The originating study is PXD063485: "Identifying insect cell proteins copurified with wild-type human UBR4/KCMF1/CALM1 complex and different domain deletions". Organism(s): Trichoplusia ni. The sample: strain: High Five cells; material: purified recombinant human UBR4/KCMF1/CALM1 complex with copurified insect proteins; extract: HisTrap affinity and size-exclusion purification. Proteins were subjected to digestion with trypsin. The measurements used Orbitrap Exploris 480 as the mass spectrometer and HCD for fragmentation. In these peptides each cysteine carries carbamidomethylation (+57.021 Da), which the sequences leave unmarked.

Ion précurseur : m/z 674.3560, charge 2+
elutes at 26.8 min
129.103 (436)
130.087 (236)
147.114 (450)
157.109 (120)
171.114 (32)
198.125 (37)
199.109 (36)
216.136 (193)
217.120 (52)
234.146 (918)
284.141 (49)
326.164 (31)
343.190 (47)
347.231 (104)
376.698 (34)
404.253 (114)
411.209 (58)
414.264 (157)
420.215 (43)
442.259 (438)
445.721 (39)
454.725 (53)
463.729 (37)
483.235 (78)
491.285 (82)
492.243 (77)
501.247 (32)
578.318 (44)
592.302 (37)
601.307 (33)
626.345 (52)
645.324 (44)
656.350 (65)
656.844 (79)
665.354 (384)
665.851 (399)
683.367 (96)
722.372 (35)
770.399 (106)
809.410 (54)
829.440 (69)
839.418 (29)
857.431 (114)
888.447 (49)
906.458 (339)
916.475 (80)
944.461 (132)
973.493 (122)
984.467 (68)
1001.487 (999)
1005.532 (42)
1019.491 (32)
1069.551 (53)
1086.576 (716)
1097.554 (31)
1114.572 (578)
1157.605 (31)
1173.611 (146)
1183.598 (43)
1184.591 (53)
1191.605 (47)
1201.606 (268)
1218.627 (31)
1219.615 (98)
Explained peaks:
- 147.11: y1
- 234.15: y2
- 347.23: y3
- 404.25: y4
- 491.29: y5
- 578.32: y6
- 665.35: y7
- 722.37: y8
- 809.41: y9
- 906.46: y10
- 1005.53: y11
- 1191.61: y12
- 343.19: b2
- 442.26: b3
- 626.35: b5
- 683.37: b6
- 770.40: b7
- 857.43: b8
- 944.46: b9
- 1001.49: b10
- 501.25: b10 2+
- 1114.57: b11
- 1201.61: b12
- 601.31: b12 2+
- 129.10: y1-H2O
- 130.09: y1-NH3
- 216.14: y2-H2O
- 217.12: y2-NH3
- 888.45: y10-H2O
- 326.16: b2-NH3
- 376.70: b7-H2O 2+
- 839.42: b8-H2O
- 420.22: b8-H2O 2+
- 463.73: b9-H2O 2+
- 984.47: b10-NH3
- 492.24: b10-H2O 2+
- 1097.55: b11-NH3
- 1183.60: b12-H2O
- 592.30: b12-H2O 2+
- 414.26: a3
- 829.44: a8
- 916.48: a9
- 973.49: a10
- 1086.58: a11
- 1173.61: a12
- 665.85: parent-NH3 2+
- 171.11: internal GL
- 1184.59: b12-H2O isotope
Matches:
1) RWVPSGSSSGLSK 0.99
Calculated monoisotopic mass: 1346.6943 Da
Precursor error: +2.4 ppm
Bond coverage: 12 of 12
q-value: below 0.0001
Source protein: Protein enabled (LOC113505047, A0A7E5WRE6)
Position in protein: 60-72
Neutral mass: 1346.697 Da